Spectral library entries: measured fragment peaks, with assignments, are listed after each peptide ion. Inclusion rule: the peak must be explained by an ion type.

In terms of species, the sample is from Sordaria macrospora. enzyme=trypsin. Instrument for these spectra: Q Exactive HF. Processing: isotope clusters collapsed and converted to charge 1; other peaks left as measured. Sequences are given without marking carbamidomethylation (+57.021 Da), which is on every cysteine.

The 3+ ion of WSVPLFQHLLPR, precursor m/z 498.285
110.072	5	immonium H
120.081	9	immonium F
159.092	36	immonium W
175.119	9	y1
183.149	18	PL-CO internal
211.144	16	PL internal
255.145	4	y2-NH3
256.108	12	b2-H2O
272.172	19	y2
274.118	7	b2
355.178	4	b3-H2O
358.213	5	PLF internal
385.256	15	y3
486.270	5	PLFQ internal
623.331	4	PLFQH internal
635.401	41	y5
736.414	5	PLFQHL internal
763.458	18	y6
910.526	47	y7
1023.612	23	y8
1120.663	100	y9
Certainty: 0.99

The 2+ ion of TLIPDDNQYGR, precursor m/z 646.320
136.076	12	immonium Y
175.119	4	y1
187.144	31	a2
215.139	38	b2
232.141	4	y2
328.223	2	b3
349.151	4	QYG internal
395.204	2	y3
474.195	3	y8-NH3++
539.251	2	y9++
637.308	8	y5
752.332	9	y6
867.361	7	y7
964.411	100	y8
1077.496	5	y9
Certainty: 0.99

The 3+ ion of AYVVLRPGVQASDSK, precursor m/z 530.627
129.102	22	y1-H2O
130.086	7	y1-NH3
136.076	67	immonium Y
147.113	12	y1
171.149	10	VV-CO internal
199.144	4	VV internal
207.113	67	a2
216.135	3	y2-H2O
228.134	2	VQ internal
234.145	35	y2
235.108	39	b2
334.176	8	b3
349.171	3	y3
436.200	5	y4
507.243	5	y5
669.387	3	y13-H2O++
888.450	9	y9
1044.532	4	y10
1157.626	38	y11
1256.697	85	y12
1355.767	100	y13
Certainty: 0.99

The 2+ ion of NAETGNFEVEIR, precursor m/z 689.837
102.055	12	immonium E
158.092	51	a2
169.061	13	b2-NH3
175.119	16	y1
186.087	54	b2
201.087	3	AE internal
213.088	5	ET-H2O internal
231.098	3	ET internal
288.203	29	y2
297.119	3	b3-H2O
298.102	9	b3-NH3
315.130	30	b3
417.244	16	y3
516.314	26	y4
645.358	33	y5
792.426	29	y6
906.475	13	y7
963.491	69	y8
1064.538	100	y9
1175.561	13	y10-H2O
1193.578	50	y10
Certainty: 0.90

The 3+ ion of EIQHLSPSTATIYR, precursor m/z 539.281
175.119	27	y1
215.139	22	a2
338.183	34	y2
451.269	30	y3
490.237	18	b4-H2O
552.315	100	y4
621.340	16	b5
623.352	57	y5
690.357	64	b6-H2O
708.369	29	b6
724.401	26	y6
811.428	19	y7
Certainty: 0.90